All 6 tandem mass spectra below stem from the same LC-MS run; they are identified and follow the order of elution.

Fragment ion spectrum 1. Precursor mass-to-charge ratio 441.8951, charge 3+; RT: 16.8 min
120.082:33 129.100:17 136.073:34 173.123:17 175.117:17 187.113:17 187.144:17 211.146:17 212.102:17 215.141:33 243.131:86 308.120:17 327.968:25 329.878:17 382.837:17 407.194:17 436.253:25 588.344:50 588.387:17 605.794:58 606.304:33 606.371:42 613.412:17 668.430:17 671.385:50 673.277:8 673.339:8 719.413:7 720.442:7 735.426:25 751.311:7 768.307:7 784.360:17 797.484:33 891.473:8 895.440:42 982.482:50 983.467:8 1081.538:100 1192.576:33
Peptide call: IEVSC[Carbamidomethyl]FDGIKR (99%)
Theoretical neutral mass: 1322.6653 Da
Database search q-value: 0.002
Neutral mass: 1322.663 Da
Peak labels: 1081.538 y9+ | 243.131 b2+ | 605.794 y10++ | 588.344 y5+ | 982.482 y8+ | 895.440 y7+ | 120.082 Imm-F | 215.141 a2+ | 1192.576 y10-H2O+ | 175.117 y1+

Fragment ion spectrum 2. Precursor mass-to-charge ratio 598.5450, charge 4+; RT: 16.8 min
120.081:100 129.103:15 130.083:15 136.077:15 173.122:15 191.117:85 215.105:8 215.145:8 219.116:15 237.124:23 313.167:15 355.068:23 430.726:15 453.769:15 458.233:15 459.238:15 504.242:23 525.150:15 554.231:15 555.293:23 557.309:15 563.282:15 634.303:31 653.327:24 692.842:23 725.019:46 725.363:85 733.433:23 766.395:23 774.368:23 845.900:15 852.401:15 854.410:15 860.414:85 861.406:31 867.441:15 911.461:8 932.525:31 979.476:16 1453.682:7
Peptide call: AFSQHITDKLNEFPEEDRSK (90%)
Theoretical neutral mass: 2390.1503 Da
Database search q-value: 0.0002
Neutral mass: 2390.151 Da
Peak labels: 120.081 Imm-F | 860.414 y7+ | 191.117 a2+ | 725.019 y18+++ | 634.303 y5+ | 653.327 y16+++ | 504.242 y8++ | 692.842 b12++ | 766.395 b13++ | 979.476 y16++ | 129.103 y1-H2O+ | 219.116 b2+ | 554.231 b5-NH3+ | 845.900 y14-NH3++ | 854.410 y14++

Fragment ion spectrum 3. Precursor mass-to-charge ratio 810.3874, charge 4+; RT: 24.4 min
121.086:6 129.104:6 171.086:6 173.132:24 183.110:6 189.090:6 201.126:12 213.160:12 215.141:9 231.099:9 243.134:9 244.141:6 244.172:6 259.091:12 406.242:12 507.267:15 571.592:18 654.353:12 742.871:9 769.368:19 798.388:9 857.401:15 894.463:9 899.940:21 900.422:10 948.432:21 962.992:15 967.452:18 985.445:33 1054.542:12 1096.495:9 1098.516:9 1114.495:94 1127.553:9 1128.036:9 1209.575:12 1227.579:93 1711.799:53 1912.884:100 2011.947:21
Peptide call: LSPDDRIEKDESGIENNVLEESDFTTASK (90%)
Theoretical neutral mass: 3237.5161 Da
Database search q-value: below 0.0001
Neutral mass: 3237.520 Da
Peak labels: 1912.884 b17+ | 1114.495 y10+ | 1227.579 y11+ | 985.445 y9+ | 173.132 a2+ | 899.940 b16++ | 948.432 b17-NH3++ | 2011.947 b18+ | 769.368 y7+ | 967.452 y9-H2O+ | 507.267 y5+ | 201.126 b2+ | 213.160 VL internal | 259.091 EE internal | 654.353 y6+ | 1054.542 b9+ | 1209.575 y11-H2O+ | 215.141 IE-CO internal | 231.099 EE-CO internal | 243.134 IE internal | 1096.495 y10-H2O+ | 1127.553 b20++ | 129.104 y1-H2O+ | 183.110 b2-H2O+

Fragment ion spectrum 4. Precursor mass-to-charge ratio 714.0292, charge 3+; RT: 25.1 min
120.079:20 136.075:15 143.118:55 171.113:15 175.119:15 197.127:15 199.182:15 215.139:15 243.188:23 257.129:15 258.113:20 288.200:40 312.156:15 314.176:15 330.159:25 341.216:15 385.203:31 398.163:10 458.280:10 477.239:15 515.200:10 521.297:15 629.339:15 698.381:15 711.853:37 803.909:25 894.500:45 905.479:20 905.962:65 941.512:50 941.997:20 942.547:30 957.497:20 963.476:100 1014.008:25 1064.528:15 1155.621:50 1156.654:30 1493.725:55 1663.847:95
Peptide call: LTDFGLAAGTVSTDRIESMR (90%)
Theoretical neutral mass: 2139.0630 Da
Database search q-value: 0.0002
Neutral mass: 2139.066 Da
Peak labels: 963.476 y18++ | 1663.847 y16+ | 905.962 y17++ | 143.118 GL-CO internal | 1493.725 y14+ | 711.853 y13++ | 803.909 y15++ | 1014.008 y19++ | 120.079 Imm-F | 171.113 GL internal | 175.119 y1+ | 197.127 b2-H2O+ | 215.139 b2+ | 312.156 b3-H2O+ | 477.239 b4+ | 629.339 b6-H2O+

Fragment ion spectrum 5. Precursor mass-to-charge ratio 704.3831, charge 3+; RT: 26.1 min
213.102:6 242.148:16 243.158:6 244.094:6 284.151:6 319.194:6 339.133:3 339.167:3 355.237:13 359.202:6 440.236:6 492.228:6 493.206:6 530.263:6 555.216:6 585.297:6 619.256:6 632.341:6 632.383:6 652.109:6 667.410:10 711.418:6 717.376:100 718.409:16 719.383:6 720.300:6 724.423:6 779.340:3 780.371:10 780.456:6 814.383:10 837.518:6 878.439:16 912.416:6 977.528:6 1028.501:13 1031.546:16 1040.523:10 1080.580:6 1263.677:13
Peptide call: LQLIAQGIDQNSIPDVSTAK (90%)
Theoretical neutral mass: 2110.1270 Da
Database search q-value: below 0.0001
Neutral mass: 2110.127 Da
Peak labels: 717.376 y7+ | 1031.546 y10+ | 242.148 b2+ | 355.237 b3+ | 1263.677 b12-H2O+ | 667.410 b6+ | 244.094 DQ internal | 319.194 y3+ | 724.423 b7+ | 837.518 b8+

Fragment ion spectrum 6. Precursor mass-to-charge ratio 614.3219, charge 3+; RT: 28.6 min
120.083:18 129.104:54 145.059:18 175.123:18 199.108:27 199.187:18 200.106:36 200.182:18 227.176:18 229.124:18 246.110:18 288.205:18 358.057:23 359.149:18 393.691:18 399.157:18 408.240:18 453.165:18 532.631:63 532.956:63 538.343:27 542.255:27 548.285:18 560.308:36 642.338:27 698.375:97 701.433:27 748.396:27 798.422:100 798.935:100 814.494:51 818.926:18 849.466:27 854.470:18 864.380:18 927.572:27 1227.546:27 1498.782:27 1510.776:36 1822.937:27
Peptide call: SGTPEENAQILYHILR (90%)
Theoretical neutral mass: 1839.9479 Da
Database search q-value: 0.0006
Neutral mass: 1839.944 Da
Peak labels: 798.422 y13++ | 814.494 y6+ | 927.572 y7+ | 538.343 y4+ | 1498.782 y12+ | 145.059 b2+ | 246.110 b3+ | 288.205 y2+

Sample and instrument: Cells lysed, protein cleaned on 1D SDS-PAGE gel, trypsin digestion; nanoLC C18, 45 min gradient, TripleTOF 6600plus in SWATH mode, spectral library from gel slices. Sample conditions: organism: Schwanniomyces etchellsii; strain: CECT 11406; material: yeast cells. The protease here was trypsin. Note that the instrument was TripleTOF 6600+.